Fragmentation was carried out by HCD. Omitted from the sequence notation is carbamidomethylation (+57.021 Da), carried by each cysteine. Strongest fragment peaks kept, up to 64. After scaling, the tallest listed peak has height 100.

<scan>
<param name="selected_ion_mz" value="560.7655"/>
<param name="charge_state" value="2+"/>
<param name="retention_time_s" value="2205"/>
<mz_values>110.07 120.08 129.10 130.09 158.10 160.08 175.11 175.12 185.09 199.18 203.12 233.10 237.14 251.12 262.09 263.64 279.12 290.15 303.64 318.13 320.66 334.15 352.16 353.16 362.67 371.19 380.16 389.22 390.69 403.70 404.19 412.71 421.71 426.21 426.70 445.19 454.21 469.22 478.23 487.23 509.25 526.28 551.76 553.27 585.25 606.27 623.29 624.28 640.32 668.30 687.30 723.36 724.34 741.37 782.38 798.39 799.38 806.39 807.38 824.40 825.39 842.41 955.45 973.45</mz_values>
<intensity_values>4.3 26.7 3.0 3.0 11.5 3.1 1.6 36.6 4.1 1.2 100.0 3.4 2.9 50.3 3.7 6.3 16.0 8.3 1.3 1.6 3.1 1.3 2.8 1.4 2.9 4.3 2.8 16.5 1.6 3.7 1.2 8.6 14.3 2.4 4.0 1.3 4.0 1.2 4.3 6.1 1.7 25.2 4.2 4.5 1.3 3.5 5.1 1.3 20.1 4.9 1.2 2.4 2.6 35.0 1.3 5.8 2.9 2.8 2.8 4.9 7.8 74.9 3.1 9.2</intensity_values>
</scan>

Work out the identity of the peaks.
110.07 imm(H), 120.08 imm(F), 175.12 y1+, 233.10 MT internal, 237.14 HV internal, 251.12 a2+, 263.64 y4++, 279.12 b2+, 290.15 y2+, 320.66 y5++, 352.16 HVD internal, 353.16 TNH internal, 362.67 y6-NH3++, 371.19 y6++, 380.16 b3+, 389.22 y3+, 412.71 y7-H2O++, 421.71 y7++, 454.21 TTNH internal, 478.23 y8-H2O++, 487.23 y8++, 509.25 y4-NH3+, 526.28 y4+, 551.76 p-H2O++, 623.29 y5-NH3+, 640.32 y5+, 723.36 y6-H2O+, 724.34 y6-NH3+, 741.37 y6+, 824.40 y7-H2O+, 825.39 y7-NH3+, 842.41 y7+, 955.45 y8-H2O+, 973.45 y8+

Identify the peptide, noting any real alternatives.
1) FMTTNHVDR [high, 99%]

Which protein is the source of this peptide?
Mitochondrial chaperone BCS1 (BCS1L, Q9Y276), residues 328 to 336.

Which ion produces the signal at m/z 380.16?
m/z 380.16 is identified as b3+, representing the first 3 residues (FMT), charge 1+.

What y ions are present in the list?
y1, y2, y3, y4, y5, y6, y7 and y8.